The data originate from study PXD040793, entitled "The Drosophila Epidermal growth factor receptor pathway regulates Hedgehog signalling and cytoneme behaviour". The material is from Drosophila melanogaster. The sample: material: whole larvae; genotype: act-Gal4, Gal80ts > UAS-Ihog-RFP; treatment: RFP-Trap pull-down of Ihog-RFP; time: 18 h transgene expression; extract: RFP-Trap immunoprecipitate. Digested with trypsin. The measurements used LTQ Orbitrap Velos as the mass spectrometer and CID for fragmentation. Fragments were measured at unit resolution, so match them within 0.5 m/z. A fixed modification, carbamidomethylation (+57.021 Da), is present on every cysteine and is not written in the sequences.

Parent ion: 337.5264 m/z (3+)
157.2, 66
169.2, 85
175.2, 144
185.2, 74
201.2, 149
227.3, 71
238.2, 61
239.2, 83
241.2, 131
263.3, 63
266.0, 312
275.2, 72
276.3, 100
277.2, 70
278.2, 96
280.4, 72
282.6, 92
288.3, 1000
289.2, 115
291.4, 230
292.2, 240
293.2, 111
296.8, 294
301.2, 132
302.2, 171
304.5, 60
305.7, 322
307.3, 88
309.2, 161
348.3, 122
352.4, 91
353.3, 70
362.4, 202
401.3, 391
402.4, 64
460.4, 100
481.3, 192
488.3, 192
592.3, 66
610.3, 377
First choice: THLEELLR
Match confidence: 0.99
PTMs: none
Calculated mass: 1009.5556 Da
Error: +1.7 ppm
Matched intensity: 59%
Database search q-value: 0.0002
From protein: RE62495p (SmydA-9, Q8SYH2)
Protein's organism: Drosophila melanogaster
Observed mass: 1009.557 Da
Order not shown by the fragments: T1-H2
Marked peaks:
y1 +R	175.2
y2 +L	288.3
y3 +L	401.3
y3(2+)	201.2
y4(2+) +E	266.0
b2 +TH	239.2
b3 +L	352.4
b4 +E	481.3
b4(2+)	241.2
b5 +E	610.3
b5(2+)	305.7
b6(2+) +L	362.4
y1-H2O	157.2
b5-H2O	592.3
b5-H2O(2+)	296.8
y3+i	402.4